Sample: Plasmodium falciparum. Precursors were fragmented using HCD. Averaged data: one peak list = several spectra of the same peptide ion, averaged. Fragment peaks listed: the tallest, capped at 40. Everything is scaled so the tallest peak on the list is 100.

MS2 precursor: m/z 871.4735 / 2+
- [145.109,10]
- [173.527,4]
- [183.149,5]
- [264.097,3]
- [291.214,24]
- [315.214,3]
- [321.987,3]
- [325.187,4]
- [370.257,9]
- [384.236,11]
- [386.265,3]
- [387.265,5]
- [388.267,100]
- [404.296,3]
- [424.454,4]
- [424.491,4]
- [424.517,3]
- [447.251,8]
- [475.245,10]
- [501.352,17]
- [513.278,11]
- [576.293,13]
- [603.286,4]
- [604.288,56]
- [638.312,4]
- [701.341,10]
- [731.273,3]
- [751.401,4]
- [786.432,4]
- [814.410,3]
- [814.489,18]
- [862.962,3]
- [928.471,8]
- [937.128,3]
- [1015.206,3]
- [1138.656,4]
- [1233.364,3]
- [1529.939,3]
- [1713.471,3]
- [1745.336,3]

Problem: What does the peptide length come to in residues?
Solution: Peptide length = 13 residues.

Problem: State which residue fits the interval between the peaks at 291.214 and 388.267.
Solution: With a residue mass of 97.053, proline (P) matches the gap of 97.053.

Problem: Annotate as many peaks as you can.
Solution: y1 +K(+144.10) (291.21) | y2 +P (388.27) | y3 +L (501.35) | y9 (1138.66) | b2 +(+144.10)-VA (315.21) | b3 +C(+57.02) (475.25) | b4 +E (604.29) | b5 +P (701.34) | b7 +IN (928.47) | y2-H2O (370.26) | a3 (447.25) | a4 (576.29) | parent-NH3²⁺ (862.96) | PIN internal (325.19) | PINPSE internal (638.31) | tag ion (145.11)

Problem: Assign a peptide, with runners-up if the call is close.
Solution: {"(+144.10)-VAC(+57.02)EPINPSELPK(+144.10)": "very high"}

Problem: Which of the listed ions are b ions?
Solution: b2, b3, b4, b5 and b7.

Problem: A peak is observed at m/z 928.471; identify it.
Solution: The annotation at m/z 928.471 is b7, which stands for the first 7 residues (VACEPIN), charge 1+.

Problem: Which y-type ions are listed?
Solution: y1, y2, y3 and y9.